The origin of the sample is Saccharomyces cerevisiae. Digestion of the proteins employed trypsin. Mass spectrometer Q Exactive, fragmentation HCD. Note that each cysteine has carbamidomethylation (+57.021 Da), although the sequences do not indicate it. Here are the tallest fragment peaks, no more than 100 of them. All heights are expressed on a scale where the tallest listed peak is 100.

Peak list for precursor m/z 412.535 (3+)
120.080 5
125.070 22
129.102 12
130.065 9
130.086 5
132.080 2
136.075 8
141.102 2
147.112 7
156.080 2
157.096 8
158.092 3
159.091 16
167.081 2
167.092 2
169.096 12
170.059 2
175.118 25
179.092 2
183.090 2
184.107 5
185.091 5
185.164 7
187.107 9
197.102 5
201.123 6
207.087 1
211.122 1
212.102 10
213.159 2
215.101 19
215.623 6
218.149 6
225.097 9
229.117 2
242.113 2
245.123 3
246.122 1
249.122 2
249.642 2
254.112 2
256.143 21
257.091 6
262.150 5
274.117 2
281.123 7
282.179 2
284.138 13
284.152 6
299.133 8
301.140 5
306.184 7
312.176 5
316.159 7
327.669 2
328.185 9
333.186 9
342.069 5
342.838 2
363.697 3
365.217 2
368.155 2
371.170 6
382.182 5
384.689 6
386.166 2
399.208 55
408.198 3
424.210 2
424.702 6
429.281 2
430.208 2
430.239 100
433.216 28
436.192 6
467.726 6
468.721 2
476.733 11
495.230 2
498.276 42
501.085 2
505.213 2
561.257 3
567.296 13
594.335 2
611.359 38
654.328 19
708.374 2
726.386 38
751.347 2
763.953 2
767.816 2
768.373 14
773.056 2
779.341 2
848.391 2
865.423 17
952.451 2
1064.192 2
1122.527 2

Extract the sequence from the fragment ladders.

The neutral mass calculated from the precursor m/z 412.535 and charge 3+ is 1234.583 Da.

The y ladder begins at 19.018 (water plus a proton) and is read from the C-terminus:
y1 175.118: +156.100 = R
y2 262.150: +87.032 = S
y3 333.186: +71.036 = A
y4 430.239: +97.053 = P
y5 567.296: +137.057 = H
y6 654.328: +87.032 = S
y7 768.373: +114.045 = N
y8 865.423: +97.050 = P
y9 952.451: +87.028 = S
Delta (MH+ - last y): 283.14 = possibly P + W (order not shown)

The b ions, taken from the N-terminus, build up from a proton (1.007):
b2 284.138: +283.131 = possibly P + W (order not shown)
b3 371.170: +87.032 = S

Sequence with mass gaps: [283.131 Da]SPNSHPASR.

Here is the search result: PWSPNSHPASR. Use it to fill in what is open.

PW accounts for the 283.131 gap (calc. 283.132).
Total: 1234.584 Da calculated, 1234.583 Da from the precursor.

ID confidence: high
Peak labels: int PA-28 (141.102); int SP-28 (157.096); y1-17 (158.092); Imm-W (159.091); int SP-18 (167.081); int PA (169.096); y1 (175.118); int PN-28 (184.107); int SP (185.091); int SH-28 (197.102); int SH-18 (207.087); int PN (212.102); y4^2 (215.623); int SH (225.097); y2-17 (245.123); int WS-28 (246.122); a2 (256.143); y2 (262.150); int WS (274.117); int SPN-18 (281.123); b2 (284.138); y5^2 (284.152); int SPN (299.133); y3-17 (316.159); y6^2 (327.669); y3 (333.186); b3 (371.170); y7^2 (384.689); int SPNS (386.166); y8-18^2 (424.210); y8-17^2 (424.702); y4 (430.239); y8^2 (433.216); int PNSH (436.192); y9-18^2 (467.726); y9^2 (476.733); y10-17^2 (561.257); y5 (567.296); y6 (654.328); y7-17 (751.347); y7 (768.373); y8-17 (848.391); y8 (865.423); y9 (952.451)